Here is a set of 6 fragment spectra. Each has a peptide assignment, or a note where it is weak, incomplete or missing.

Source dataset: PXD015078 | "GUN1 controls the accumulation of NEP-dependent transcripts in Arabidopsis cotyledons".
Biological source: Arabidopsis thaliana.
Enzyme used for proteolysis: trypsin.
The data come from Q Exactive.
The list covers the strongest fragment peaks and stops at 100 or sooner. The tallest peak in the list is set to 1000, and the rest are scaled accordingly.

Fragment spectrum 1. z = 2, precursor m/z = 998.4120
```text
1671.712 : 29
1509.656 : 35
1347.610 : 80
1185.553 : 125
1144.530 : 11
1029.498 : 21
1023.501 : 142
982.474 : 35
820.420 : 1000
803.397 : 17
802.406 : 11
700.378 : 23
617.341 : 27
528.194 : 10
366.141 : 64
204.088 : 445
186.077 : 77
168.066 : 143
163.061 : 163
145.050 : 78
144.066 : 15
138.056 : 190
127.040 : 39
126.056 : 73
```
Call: no reliable match

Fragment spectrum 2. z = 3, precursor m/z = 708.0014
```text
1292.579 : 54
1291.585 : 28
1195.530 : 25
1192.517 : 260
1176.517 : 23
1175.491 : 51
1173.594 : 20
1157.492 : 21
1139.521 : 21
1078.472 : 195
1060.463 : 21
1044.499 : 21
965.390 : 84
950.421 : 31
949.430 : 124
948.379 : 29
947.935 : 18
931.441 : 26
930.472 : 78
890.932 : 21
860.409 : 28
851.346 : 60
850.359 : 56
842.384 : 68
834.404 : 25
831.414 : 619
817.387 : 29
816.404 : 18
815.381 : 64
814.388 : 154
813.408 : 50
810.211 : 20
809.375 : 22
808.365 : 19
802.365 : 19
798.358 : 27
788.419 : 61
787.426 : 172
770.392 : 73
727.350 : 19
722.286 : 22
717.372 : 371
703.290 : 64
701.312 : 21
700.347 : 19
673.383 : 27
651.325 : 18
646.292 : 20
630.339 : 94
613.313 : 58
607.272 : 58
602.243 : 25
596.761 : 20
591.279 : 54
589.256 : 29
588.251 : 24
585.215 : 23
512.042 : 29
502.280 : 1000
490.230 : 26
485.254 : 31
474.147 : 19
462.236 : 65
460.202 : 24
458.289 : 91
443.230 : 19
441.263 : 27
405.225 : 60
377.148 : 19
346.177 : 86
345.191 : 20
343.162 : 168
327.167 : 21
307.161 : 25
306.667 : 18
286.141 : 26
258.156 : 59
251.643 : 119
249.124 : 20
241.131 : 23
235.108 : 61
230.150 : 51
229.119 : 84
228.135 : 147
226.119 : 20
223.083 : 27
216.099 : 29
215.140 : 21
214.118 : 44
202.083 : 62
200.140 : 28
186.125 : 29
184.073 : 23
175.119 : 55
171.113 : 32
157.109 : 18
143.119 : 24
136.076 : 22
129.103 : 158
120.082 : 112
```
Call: NLDFFLSYM(ox)SGRHSFER (prob. 0.35)
Peaks accounted for: 120.082 (imm. F), 136.076 (imm. Y), 157.109 (y1-H2O), 175.119 (y1), 200.140 (a2), 226.119 (y3++), 228.135 (b2), 343.162 (b3), 462.236 (a4), 490.230 (b4), 808.365 (y13-NH3++), 813.408 (y6-H2O), 947.935 (y15++)

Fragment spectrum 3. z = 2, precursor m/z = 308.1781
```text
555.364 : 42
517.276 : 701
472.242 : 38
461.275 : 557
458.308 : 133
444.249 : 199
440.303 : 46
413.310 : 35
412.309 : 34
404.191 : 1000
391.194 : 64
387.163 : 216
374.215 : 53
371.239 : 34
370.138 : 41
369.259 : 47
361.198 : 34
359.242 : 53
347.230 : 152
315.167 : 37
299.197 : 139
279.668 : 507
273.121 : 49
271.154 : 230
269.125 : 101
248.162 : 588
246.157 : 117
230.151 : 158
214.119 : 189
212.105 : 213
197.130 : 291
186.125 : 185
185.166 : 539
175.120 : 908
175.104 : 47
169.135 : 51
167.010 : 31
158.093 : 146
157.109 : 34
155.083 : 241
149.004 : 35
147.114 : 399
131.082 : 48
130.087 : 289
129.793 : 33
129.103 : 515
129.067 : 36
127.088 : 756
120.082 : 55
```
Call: unknown

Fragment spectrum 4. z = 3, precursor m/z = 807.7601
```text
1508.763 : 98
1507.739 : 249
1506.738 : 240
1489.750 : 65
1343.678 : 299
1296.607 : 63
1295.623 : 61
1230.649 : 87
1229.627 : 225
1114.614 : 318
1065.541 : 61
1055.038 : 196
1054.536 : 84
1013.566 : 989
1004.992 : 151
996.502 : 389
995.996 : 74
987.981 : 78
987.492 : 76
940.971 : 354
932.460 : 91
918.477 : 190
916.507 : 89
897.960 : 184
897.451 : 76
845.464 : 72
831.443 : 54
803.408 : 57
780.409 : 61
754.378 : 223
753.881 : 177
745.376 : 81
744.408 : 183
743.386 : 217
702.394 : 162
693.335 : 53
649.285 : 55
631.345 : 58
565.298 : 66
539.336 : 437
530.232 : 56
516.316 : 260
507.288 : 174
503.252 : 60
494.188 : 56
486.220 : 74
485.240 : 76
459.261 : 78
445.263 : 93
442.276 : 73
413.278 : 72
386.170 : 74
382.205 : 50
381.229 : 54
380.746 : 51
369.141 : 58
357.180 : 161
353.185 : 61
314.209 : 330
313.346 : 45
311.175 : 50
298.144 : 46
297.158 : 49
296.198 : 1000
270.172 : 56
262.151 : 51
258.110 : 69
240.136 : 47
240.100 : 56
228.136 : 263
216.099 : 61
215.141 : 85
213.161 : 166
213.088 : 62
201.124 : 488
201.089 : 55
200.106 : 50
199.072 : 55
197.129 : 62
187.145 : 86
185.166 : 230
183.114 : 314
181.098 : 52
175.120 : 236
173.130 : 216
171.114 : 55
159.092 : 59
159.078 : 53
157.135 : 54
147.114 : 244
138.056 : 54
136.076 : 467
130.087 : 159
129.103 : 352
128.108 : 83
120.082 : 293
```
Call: none found

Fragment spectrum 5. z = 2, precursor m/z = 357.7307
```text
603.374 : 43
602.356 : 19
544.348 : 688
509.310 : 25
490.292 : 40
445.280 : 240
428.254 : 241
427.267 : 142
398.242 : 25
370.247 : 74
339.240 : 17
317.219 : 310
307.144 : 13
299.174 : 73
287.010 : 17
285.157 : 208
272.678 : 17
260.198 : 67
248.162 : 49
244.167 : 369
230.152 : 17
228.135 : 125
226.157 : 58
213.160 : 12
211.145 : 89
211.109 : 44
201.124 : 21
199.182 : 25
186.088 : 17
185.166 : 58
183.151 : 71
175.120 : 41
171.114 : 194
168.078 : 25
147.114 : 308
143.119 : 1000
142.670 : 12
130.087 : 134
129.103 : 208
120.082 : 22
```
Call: GLVQGLK (prob. 0.85)
Modified residues: none | Formula: C32H59N9O9 | Mass error: +4.6 ppm
Peaks accounted for: 129.103 (y1-H2O), 130.087 (y1-NH3), 143.119 (a2), 147.114 (y1), 171.114 (b2), 185.166 (internal-LV-CO), 186.088 (internal-QG), 213.160 (internal-LV), 228.135 (internal-VQ), 260.198 (y2), 272.678 (y5++), 285.157 (internal-VQG), 299.174 (internal-QGL), 317.219 (y3), 370.247 (a4), 398.242 (b4), 427.267 (y4-H2O), 428.254 (y4-NH3), 445.280 (y4), 544.348 (y5)

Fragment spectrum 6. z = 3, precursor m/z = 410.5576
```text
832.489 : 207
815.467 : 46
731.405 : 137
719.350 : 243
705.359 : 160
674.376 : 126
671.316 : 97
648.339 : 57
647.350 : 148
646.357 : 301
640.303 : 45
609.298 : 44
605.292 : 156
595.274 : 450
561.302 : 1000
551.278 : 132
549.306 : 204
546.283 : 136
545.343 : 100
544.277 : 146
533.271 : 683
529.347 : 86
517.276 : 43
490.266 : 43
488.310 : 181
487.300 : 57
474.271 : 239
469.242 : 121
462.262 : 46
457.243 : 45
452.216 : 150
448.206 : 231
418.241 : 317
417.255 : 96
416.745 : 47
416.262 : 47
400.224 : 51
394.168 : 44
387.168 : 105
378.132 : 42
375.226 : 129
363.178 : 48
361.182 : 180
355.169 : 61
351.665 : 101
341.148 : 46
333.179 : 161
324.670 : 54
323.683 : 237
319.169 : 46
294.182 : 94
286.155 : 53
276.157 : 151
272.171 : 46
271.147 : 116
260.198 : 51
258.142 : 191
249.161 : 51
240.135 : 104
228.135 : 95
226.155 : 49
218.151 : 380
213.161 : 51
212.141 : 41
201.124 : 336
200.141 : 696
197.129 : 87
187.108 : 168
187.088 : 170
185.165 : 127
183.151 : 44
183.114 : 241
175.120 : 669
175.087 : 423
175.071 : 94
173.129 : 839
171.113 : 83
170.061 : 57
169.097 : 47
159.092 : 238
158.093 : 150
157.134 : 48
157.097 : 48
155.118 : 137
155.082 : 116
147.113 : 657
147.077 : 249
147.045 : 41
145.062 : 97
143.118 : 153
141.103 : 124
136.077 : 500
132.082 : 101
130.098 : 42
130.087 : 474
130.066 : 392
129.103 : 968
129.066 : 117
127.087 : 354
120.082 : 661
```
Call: no peptide assigned